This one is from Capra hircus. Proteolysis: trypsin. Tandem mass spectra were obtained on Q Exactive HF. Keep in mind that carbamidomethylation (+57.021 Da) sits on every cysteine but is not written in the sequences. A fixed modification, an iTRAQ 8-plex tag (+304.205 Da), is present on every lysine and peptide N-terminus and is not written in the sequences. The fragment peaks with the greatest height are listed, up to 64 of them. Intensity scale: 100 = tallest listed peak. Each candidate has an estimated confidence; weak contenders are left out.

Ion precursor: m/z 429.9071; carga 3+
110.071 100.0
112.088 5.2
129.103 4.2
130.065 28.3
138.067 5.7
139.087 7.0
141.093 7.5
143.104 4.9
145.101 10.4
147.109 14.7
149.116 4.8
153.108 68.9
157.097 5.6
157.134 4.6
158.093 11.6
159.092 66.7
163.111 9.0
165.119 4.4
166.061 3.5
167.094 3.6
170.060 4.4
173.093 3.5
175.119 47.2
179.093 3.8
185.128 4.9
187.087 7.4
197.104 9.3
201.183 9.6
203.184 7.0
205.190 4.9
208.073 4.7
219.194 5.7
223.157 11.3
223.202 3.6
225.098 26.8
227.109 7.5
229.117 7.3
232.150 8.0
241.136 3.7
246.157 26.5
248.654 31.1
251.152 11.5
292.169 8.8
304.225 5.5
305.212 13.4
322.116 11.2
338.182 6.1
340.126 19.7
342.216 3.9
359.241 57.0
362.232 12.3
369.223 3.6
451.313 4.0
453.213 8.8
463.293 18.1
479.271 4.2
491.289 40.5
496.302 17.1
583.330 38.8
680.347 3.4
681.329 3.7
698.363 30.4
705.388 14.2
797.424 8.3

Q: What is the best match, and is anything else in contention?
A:
1) WVN(+0.98)SHLAR	99%

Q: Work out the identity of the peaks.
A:
* 110.071 = immonium H
* 112.088 = immonium R-NH3
* 157.134 = internal LA-CO
* 158.093 = y_1-NH3
* 159.092 = immonium W
* 175.119 = y_1
* 185.128 = internal LA
* 197.104 = internal SH-CO
* 223.157 = internal HL-CO
* 225.098 = internal SH
* 246.157 = y_2
* 248.654 = y_4^2
* 251.152 = internal HL
* 292.169 = y_5^2
* 305.212 = tag ion
* 322.116 = internal N(+0.98)SH-H2O
* 338.182 = internal SHL
* 340.126 = internal N(+0.98)SH
* 342.216 = y_3-NH3
* 359.241 = y_3
* 453.213 = internal N(+0.98)SHL
* 463.293 = a_1
* 479.271 = y_4-NH3
* 491.289 = b_1
* 496.302 = y_4
* 583.330 = y_5
* 680.347 = y_6-H2O
* 681.329 = y_6-NH3
* 698.363 = y_6
* 705.388 = b_3
* 797.424 = y_7

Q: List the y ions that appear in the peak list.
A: y1, y2, y3, y4, y5, y6 and y7.

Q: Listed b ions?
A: b1 and b3.